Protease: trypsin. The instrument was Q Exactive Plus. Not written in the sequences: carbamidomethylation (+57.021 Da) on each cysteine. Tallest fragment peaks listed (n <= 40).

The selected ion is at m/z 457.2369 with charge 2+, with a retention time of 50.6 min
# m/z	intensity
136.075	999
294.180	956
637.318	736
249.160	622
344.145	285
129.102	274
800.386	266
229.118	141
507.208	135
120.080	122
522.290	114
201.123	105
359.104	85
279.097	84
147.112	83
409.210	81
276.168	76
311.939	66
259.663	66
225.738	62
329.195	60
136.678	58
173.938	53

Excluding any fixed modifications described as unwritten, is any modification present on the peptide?
No.

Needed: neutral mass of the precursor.
First m/z − 1.00728, then × 2: 912.459 Da.

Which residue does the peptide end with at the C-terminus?
Lysine (K).

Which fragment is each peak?
120.080 = F immonium, 129.102 = y1-H2O, 136.075 = Y immonium, 147.112 = y1, 249.160 = a2, 279.097 = internal YD, 507.208 = b4, 522.290 = y4, 637.318 = y5, 800.386 = y6

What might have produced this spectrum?
IYDDFLK
Confidence in the match: 95%

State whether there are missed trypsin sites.
No missed cleavages.

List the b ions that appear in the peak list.
b4.

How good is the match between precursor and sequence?
0.0 ppm, based on a calculated m/z of 457.2369.

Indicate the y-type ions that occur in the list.
y1, y4, y5 and y6.